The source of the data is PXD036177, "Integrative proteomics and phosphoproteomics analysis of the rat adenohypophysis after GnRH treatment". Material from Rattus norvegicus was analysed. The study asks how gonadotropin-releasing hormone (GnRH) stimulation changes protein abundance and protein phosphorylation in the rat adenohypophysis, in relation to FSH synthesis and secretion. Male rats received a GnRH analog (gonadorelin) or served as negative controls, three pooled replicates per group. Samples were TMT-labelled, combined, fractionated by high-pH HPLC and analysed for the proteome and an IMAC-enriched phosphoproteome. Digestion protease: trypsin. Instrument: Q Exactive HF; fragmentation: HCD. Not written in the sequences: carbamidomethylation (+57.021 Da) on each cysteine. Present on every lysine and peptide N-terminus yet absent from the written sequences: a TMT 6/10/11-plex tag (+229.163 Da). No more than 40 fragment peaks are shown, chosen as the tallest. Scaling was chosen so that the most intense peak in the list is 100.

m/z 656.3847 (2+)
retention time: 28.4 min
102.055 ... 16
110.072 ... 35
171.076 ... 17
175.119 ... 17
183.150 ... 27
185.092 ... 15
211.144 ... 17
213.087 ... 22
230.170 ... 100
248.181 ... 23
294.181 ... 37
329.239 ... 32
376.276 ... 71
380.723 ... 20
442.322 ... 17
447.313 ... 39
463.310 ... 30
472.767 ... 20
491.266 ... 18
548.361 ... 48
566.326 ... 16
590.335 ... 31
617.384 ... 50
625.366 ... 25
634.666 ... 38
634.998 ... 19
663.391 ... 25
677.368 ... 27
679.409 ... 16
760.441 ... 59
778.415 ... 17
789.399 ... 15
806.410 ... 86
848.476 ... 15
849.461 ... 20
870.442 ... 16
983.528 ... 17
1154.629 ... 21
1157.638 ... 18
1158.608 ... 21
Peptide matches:
  VIYEDSK 98%
Modified residues: only the fixed ones; Calculated mass: 1310.7488 Da; Error: +4.6 ppm; Intensity explained: 27%; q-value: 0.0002; Precursor neutral mass: 1310.755 Da
Explained peaks: 230.170 = cleaved tag, 376.276 = y_1, 329.239 = b_1, 463.310 = y_2, 849.461 = b_5, 983.528 = y_6, 442.322 = b_2, 102.055 = E immonium, 870.442 = y_5
Likely interfering peptide: SSSVSEPLTSPDTAK (3+), giving 447.313 = y_2, 491.266 = b_3, 548.361 = y_3, 590.335 = b_4, 663.391 = y_4, 677.368 = b_5, 760.441 = y_5, 806.410 = b_6